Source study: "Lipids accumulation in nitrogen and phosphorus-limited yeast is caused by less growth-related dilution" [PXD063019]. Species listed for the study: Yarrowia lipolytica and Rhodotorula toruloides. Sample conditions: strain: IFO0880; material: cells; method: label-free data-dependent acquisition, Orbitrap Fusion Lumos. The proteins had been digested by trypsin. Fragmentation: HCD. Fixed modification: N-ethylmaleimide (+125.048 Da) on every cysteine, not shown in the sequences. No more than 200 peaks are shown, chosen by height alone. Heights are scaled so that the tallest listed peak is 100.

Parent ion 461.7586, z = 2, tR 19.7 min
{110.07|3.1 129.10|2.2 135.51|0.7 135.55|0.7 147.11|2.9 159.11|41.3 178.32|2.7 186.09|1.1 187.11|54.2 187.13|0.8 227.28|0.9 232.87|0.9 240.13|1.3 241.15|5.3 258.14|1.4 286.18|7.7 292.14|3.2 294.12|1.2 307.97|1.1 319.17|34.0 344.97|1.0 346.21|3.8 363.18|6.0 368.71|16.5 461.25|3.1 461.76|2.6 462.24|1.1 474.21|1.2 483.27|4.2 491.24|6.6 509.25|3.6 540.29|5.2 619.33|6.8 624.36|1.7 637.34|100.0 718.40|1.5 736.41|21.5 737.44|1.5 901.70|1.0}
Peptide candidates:
#1 SVVPGHAQK (high, 99%)
Cleavages seen: 6 of 8
Specificity: one end was not made by the enzyme
Residues whose order the peaks leave open: S1-V2, A7-Q8
Identified fragments: y1 = 147.11 | y3 = 346.21 | y4 = 483.27 | y5 = 540.29 | y6 = 637.34 | y6++ = 319.17 | y7 = 736.41 | y7++ = 368.71 | b2 = 187.11 | b3 = 286.18 | y1-H2O = 129.10 | y2-NH3 = 258.14 | a2 = 159.11 | precursor++ = 461.76 | internal-PGH = 292.14 | internal-PGHA = 363.18 | internal-PGHAQ = 491.24 | imm(H) = 110.07